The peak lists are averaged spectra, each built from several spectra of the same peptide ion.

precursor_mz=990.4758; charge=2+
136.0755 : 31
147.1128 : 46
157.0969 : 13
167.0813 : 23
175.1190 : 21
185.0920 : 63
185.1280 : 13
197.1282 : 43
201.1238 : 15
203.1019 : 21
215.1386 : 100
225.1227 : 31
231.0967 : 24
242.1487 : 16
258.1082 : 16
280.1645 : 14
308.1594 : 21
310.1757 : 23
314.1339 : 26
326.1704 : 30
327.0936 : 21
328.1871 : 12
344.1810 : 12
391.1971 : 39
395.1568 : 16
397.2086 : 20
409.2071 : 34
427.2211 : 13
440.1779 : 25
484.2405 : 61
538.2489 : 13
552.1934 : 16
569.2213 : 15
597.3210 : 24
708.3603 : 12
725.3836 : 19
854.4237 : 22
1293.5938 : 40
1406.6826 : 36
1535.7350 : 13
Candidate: E(-18.01)LTTEIDN(+0.98)NIEQISSYK
Conf.: 55%
Alternatives: E(-18.01)LTTEIDNN(+0.98)IEQISSYK, probability 40%
The peaks do not settle the modification site.
Identified fragments under the best match:
215.1386,int. LT
185.0920,int. TT-18
484.2405,y4
147.1128,y1
197.1282,a2
1293.5938,y11-18
1406.6826,y12-18
409.2071,b4-18
225.1227,b2
136.0755,imm(Y)
326.1704,b3
231.0967,int. TE
597.3210,y5
310.1757,y2
854.4237,y7
308.1594,b3-18
203.1019,int. TT
397.2086,y3
725.3836,y6
258.1082,int. EQ
242.1487,int. QI
201.1238,int. IS
427.2211,b4
538.2489,b5-18
1535.7350,y13-18
344.1810,int. TEI
708.3603,y6-17

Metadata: Sample from Escherichia coli. MS/MS fragmentation: HCD.